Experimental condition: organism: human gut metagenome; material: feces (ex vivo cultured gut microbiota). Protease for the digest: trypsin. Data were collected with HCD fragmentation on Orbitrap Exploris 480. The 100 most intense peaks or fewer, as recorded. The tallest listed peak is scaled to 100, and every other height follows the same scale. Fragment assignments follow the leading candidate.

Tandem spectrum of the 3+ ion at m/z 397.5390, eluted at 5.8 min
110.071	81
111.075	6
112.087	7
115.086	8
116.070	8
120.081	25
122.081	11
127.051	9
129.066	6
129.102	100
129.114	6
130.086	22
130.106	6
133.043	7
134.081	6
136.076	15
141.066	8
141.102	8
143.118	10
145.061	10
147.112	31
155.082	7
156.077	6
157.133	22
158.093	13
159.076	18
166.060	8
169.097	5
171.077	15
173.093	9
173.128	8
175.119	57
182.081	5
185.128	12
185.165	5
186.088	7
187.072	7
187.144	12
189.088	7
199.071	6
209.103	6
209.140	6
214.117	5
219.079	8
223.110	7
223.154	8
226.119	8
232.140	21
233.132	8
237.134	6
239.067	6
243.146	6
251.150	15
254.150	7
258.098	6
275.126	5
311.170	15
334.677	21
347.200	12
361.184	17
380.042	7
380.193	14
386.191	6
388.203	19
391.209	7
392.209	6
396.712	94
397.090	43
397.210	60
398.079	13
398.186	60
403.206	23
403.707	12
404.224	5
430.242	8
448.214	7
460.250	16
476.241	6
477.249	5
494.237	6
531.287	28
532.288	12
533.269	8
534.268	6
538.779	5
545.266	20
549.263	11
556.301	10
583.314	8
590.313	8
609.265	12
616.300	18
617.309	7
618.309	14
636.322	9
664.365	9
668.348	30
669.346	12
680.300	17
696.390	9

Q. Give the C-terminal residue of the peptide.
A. That is arginine (R).

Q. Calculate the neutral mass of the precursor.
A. Neutral mass = 3 × (m/z − 1.00728) = 1189.595 Da.

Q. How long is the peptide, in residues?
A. Peptide length = 11 residues.

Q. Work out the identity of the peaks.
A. 110.071: immonium H | 111.075: immonium H iso1 | 112.087: immonium R-NH3 | 129.114: immonium R | 158.093: y1-NH3 | 175.119: y1 | 232.140: y2 | 334.677: y6 2+ | 361.184: y3 | 403.206: y7 2+ | 403.707: y7 2+ iso1 | 460.250: y4 | 531.287: y5 | 532.288: y5 iso1 | 538.779: y10 2+ | 668.348: y6 | 669.346: y6 iso1

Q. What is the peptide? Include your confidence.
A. NGTIHHAVEGR
Est. probability: 0.99
Alternative assignments: none close

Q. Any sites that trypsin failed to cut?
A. No site was missed.

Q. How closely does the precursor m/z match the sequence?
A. Theoretical m/z = 397.5390, thus error = 0.0 ppm.

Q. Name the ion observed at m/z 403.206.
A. The peak at m/z 403.206 is the ion y7 2+, which here means the last 7 residues (HHAVEGR), charge 2+.

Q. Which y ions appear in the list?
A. y1, y2, y3, y4, y5, y6, y7 and y10.